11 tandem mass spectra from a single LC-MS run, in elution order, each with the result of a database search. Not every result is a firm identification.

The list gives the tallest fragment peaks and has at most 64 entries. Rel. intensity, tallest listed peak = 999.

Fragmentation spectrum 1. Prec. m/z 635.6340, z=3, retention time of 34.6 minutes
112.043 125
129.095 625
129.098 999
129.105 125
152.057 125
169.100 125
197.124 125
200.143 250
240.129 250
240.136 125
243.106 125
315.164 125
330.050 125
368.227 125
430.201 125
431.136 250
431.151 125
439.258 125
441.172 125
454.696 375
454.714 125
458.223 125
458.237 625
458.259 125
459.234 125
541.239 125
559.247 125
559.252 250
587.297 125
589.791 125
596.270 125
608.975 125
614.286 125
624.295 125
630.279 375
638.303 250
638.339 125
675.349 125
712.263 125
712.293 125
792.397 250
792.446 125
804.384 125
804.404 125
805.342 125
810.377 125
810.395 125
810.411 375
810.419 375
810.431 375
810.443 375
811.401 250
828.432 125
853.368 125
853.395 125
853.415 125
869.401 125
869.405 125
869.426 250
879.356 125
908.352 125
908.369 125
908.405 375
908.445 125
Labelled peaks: 200.14 is b(2), 240.14 is internal APA, 315.16 is b(3), 368.23 is internal PAAK, 430.20 is b(4), 454.70 is y(8)++, 458.24 is y(4), 559.25 is b(5), 589.79 is y(11)++, 614.29 is y(6)-H3PO4, 630.28 is b(6), 638.30 is y(12)++, 675.35 is b(14)-H3PO4++, 712.26 is y(6), 804.38 is y(16)-H3PO4++, 810.41 is y(8)-H3PO4, 853.37 is y(16)++, 869.40 is b(9), 908.41 is y(8)
Ranked matches:
1. AKDDEAPAAKPVSS[Phospho]PEGR	moderate, 80%
2. AKDDEAPAAKPVS[Phospho]SPEGR	very low, 20%
Organism: Chlamydomonas reinhardtii

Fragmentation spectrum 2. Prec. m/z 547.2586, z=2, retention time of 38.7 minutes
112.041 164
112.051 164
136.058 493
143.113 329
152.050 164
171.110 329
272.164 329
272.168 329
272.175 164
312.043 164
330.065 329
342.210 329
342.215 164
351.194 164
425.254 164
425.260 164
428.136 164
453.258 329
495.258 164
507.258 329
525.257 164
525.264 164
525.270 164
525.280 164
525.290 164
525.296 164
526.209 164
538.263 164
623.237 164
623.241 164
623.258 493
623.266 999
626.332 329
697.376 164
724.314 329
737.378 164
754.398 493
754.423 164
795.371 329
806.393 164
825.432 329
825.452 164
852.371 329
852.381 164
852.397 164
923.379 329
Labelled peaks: 171.11 is b(2), 272.17 is y(2), 453.26 is b(6)-H2O, 525.28 is y(5)-H3PO4, 526.21 is y(4), 538.26 is precursor-H2O++, 623.26 is y(5), 626.33 is y(6)-H3PO4, 697.38 is y(7)-H3PO4, 724.31 is y(6), 754.40 is y(8)-H3PO4, 825.43 is y(9)-H3PO4, 852.37 is y(8)
Ranked matches:
1. GLAGATPSS[Phospho]PR	high, 90%
2. GLAGATPS[Phospho]SPR	very low, 10%
Molecular formula: C42H73N14O18P
Calculated mass: 1092.4965 Da
Organism: Chlamydomonas reinhardtii
Order not fixed by the main ion series: G1-L2, G4-A5, S8-S9, P10-R11

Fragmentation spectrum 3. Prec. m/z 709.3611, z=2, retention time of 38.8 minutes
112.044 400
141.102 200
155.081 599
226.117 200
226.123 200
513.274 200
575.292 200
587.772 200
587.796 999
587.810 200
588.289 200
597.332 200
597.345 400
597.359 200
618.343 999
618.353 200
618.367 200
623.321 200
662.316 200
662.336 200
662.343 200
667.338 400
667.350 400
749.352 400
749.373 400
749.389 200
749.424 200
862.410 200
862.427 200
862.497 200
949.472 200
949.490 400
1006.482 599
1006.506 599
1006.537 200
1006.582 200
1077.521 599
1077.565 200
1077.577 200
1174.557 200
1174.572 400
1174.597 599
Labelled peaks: 155.08 is b(2)-H2O, 226.12 is b(3)-H2O, 575.29 is y(6), 587.80 is y(13)++, 623.32 is y(14)++, 662.32 is y(7), 749.35 is y(8), 862.43 is y(9), 949.47 is y(10), 1006.48 is y(11), 1077.52 is y(12), 1174.57 is y(13)
Ranked matches:
1. ATAPAGSLSSNGAGTR	very high, 99%
Molecular formula: C56H96N20O23
Calculated mass: 1416.6957 Da
Organism: Chlamydomonas reinhardtii
Order not fixed by the main ion series: A1-T2, N11-R16

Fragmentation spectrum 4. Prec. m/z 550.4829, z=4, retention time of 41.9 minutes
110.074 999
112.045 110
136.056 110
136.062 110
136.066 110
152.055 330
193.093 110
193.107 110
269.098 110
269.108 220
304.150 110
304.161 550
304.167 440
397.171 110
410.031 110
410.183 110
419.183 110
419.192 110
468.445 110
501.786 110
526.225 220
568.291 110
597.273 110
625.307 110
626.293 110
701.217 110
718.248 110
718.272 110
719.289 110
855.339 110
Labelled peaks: 110.07 is imm H, 269.11 is b(2), 304.16 is y(2), 397.17 is b(3), 410.18 is b(7)++, 419.19 is y(3), 701.22 is y(5), 718.27 is y(6)-H3PO4, 719.29 is y(12)++, 855.34 is y(7)-H3PO4
Ranked matches:
1. HMQEVHGVSIQHDS[Phospho]DDER	very high, 98%
Molecular formula: C85H132N29O36PS
Calculated mass: 2197.8848 Da
Organism: Chlamydomonas reinhardtii
Order not fixed by the main ion series: H1-M2, E4-H6, V8-D13, S14-D15, E17-R18

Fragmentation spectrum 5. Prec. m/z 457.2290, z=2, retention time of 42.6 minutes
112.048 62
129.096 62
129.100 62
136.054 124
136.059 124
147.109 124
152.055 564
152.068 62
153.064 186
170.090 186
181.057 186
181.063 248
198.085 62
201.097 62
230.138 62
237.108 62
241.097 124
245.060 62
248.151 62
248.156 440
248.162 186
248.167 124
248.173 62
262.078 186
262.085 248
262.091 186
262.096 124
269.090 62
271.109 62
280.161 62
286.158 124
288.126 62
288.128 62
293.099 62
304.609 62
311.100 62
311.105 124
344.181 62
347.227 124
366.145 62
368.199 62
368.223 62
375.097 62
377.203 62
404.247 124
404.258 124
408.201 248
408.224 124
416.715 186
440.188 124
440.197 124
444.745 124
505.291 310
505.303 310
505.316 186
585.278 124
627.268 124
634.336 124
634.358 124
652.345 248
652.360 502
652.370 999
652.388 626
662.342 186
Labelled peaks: 245.06 is b(2)-NH3, 248.16 is y(2), 262.09 is b(2), 347.23 is y(3), 404.25 is y(4), 505.30 is y(5), 634.36 is y(6)-H2O, 652.37 is y(6)
Ranked matches:
1. NM[Oxidation]FTGVTK	very high, 99%
Molecular formula: C39H64N10O13S
Calculated mass: 912.4375 Da
Organism: Chlamydomonas reinhardtii
Order not fixed by the main ion series: N1-M2, T7-K8

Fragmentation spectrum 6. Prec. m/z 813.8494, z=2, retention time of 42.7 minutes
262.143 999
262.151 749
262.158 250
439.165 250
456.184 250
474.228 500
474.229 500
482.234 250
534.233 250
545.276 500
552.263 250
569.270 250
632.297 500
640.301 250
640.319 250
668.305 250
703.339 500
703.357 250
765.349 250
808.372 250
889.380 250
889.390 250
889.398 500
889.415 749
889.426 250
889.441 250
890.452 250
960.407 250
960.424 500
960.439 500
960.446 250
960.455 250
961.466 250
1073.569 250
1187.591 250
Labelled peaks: 262.15 is y(2), 456.18 is b(6)-H3PO4, 474.23 is y(4), 545.28 is y(5), 569.27 is b(7)-H3PO4, 632.30 is y(6), 640.30 is b(8)-H3PO4, 703.34 is y(7), 889.40 is y(9), 960.44 is y(10)
Ranked matches:
1. SAS[Phospho]GGNLAGEASAPDSR	low, 55%
2. S[Phospho]ASGGNLAGEASAPDSR	low, 45%
Organism: Chlamydomonas reinhardtii

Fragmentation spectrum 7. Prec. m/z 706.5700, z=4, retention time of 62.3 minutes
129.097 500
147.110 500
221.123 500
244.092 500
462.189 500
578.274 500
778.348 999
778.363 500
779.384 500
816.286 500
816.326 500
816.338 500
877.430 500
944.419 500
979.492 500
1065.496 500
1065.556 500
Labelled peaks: 147.11 is y(1), 578.27 is y(5), 778.36 is y(7), 816.33 is b(7), 877.43 is y(8), 944.42 is b(8)
Ranked matches:
1. RNDDEDAKEEM[Oxidation]YSFVTVAEDQSTK	high, 90%
Molecular formula: C116H179N31O49S
Calculated mass: 2822.2189 Da
Order not fixed by the main ion series: R1-A7, E9-T16, A18-E19, D20-T23

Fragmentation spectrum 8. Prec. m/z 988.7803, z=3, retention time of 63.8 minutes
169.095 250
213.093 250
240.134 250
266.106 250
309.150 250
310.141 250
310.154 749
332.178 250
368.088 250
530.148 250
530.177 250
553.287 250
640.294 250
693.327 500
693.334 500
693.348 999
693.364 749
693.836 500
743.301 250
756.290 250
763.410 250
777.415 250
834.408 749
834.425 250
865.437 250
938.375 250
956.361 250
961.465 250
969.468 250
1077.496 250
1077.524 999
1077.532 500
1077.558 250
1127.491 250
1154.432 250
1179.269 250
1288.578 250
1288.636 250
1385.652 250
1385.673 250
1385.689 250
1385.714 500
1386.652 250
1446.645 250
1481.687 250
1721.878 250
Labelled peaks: 368.09 is b(3), 693.33 is y(12)++, 693.84 is y(12)++ isotope, 865.44 is y(7), 1077.52 is y(9), 1288.64 is y(11), 1385.67 is y(12), 1721.88 is y(16)
Ranked matches:
1. EGT[Phospho]PT[Phospho]PEAQTAPAPAPPNPDLEAYNQK	low, 40%
2. EGT[Phospho]PTPEAQT[Phospho]APAPAPPNPDLEAYNQK	very low, 15%
3. EGTPT[Phospho]PEAQT[Phospho]APAPAPPNPDLEAYNQK	very low, 5%
4. another sequence or form	low, 40%

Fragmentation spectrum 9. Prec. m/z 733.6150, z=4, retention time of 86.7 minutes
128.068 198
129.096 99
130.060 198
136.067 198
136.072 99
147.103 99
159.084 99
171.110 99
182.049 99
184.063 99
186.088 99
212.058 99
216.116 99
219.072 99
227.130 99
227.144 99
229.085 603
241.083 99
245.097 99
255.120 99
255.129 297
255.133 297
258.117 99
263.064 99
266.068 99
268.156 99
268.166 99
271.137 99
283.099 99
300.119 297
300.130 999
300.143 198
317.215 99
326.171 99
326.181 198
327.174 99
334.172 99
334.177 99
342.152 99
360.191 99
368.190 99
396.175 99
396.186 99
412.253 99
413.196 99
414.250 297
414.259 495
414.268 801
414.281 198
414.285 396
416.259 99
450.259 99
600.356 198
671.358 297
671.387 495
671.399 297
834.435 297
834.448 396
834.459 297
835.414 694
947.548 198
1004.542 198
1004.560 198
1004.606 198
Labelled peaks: 268.17 is internal PGI, 283.10 is b(3)-NH3, 300.13 is b(3), 317.22 is y(3), 334.18 is internal GLY, 396.19 is b(4)-NH3, 414.27 is y(4), 600.36 is y(5), 671.39 is y(6), 834.45 is y(7), 947.55 is y(8), 1004.56 is y(9)
Ranked matches:
1. NNAIVGNIGHFDNEVDM[Oxidation]AGLYAWPGIK	high, 90%
Molecular formula: C131H195N35O40S
Calculated mass: 2930.4021 Da
Organism: Chlamydomonas reinhardtii
Order not fixed by the main ion series: N1-A3, I4-A18, G25-K27

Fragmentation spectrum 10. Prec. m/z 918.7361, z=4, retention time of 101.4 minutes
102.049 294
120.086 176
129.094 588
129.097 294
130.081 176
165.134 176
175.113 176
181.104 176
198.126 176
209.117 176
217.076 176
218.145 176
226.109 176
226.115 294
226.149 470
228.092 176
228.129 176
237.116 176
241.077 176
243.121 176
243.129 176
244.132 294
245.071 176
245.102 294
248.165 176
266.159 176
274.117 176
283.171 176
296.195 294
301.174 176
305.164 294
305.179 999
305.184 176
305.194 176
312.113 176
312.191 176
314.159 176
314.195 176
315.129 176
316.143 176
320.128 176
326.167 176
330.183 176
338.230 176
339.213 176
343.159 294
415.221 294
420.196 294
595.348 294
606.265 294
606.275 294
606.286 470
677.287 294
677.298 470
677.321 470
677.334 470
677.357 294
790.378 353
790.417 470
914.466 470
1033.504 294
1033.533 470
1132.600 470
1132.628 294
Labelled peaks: 248.17 is y(2), 305.18 is y(3), 606.28 is y(6), 677.32 is y(7), 790.38 is y(8), 914.47 is precursor-NH3++++, 1033.50 is y(10), 1132.60 is y(11)
Ranked matches:
1. KPTLESLSADELEELKNEVVSEVVDKIAGEDGTK	low, 60%
2. another sequence or form	low, 40%

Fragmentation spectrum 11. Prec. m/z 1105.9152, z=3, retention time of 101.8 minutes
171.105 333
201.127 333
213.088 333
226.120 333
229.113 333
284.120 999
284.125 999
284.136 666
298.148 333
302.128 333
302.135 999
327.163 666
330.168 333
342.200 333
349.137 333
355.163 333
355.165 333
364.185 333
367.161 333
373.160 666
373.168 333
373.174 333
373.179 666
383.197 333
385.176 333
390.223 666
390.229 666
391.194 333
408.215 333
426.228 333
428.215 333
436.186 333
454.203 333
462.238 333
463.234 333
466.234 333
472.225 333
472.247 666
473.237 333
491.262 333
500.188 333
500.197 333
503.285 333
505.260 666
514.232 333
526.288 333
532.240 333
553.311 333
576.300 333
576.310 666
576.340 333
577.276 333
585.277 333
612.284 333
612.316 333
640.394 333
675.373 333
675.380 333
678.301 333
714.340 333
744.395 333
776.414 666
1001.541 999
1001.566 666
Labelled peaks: 284.13 is b(3)-H2O, 302.14 is b(3), 330.17 is internal TDL, 355.16 is b(4)-H2O, 373.17 is b(4), 390.23 is y(4), 428.22 is internal TPQT, 462.24 is internal LYNA, 472.25 is b(5), 500.20 is internal PDATD, 505.26 is y(5), 576.30 is y(6), 675.37 is y(7), 776.41 is y(8), 1001.54 is y(10)
Ranked matches:
1. DSVAVVDLYNAIVELPDATDLTPQTVADVGSK	high, 90%
Molecular formula: C145H235N35O53
Calculated mass: 3314.6769 Da
Organism: Chlamydomonas reinhardtii
Order not fixed by the main ion series: D1-V3, V6-T22, P23-Q24, V29-K32

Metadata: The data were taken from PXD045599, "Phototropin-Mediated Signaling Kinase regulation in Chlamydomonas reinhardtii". The origin of the sample is Chlamydomonas reinhardtii. Phosphoproteomics of Chlamydomonas reinhardtii wild type and phototropin mutant cells to find kinases in the phototropin signaling pathway. Cells were dark acclimated and then exposed to blue light. The peptides result from digestion with trypsin. Spectra from TripleTOF 5600.